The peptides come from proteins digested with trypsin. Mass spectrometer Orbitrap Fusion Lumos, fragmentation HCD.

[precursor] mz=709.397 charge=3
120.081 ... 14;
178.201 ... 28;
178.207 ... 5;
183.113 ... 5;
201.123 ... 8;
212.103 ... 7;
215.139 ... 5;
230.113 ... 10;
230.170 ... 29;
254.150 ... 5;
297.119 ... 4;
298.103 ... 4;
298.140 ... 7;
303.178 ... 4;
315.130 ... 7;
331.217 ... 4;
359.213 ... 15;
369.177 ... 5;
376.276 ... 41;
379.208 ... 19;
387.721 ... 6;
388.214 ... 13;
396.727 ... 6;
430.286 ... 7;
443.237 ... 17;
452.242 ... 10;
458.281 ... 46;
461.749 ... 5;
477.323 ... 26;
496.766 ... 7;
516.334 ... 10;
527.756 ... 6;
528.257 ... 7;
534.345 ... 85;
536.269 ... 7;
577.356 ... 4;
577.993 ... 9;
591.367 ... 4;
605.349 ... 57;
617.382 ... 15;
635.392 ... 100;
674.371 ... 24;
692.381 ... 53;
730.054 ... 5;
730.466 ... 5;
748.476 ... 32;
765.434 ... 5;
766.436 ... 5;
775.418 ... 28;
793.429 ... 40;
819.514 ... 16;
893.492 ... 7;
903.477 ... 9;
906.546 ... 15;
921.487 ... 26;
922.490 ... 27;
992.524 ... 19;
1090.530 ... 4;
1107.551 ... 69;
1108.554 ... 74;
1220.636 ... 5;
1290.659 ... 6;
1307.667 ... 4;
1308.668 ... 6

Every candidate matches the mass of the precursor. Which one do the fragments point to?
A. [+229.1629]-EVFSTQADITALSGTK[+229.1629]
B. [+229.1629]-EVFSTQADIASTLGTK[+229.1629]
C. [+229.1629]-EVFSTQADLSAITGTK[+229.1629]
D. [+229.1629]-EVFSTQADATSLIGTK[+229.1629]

C
Match counts for b and y ions: 13 for A, 14 for B, 17 for C and 11 for D.

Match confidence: confident
Peak assignments: 120.081 [F immonium]; 183.113 [internal LS-H2O]; 201.123 [internal LS]; 212.103 [internal TQ-H2O]; 215.139 [internal IT]; 230.113 [internal TQ]; 230.170 [intact tag]; 315.130 [internal QAD]; 331.217 [a(1)]; 359.213 [b(1)]; 376.276 [y(1)]; 430.286 [a(2)]; 458.281 [b(2)]; 477.323 [y(2)]; 516.334 [y(3)-H2O]; 534.345 [y(3)]; 577.356 [a(3)]; 605.349 [b(3)]; 617.382 [y(4)-H2O]; 635.392 [y(4)]; 674.371 [b(4)-H2O]; 692.381 [b(4)]; 730.466 [y(5)-H2O]; 748.476 [y(5)]; 765.434 [a(5)]; 775.418 [b(5)-H2O]; 793.429 [b(5)]; 819.514 [y(6)]; 893.492 [a(6)]; 903.477 [b(6)-H2O]; 906.546 [y(7)]; 921.487 [b(6)]; 922.490 [b(6) isotope]; 992.524 [b(7)]; 1090.530 [b(8)-NH3]; 1107.551 [b(8)]; 1108.554 [b(8) isotope]; 1220.636 [b(9)]; 1307.667 [b(10)]; 1308.668 [b(10) isotope]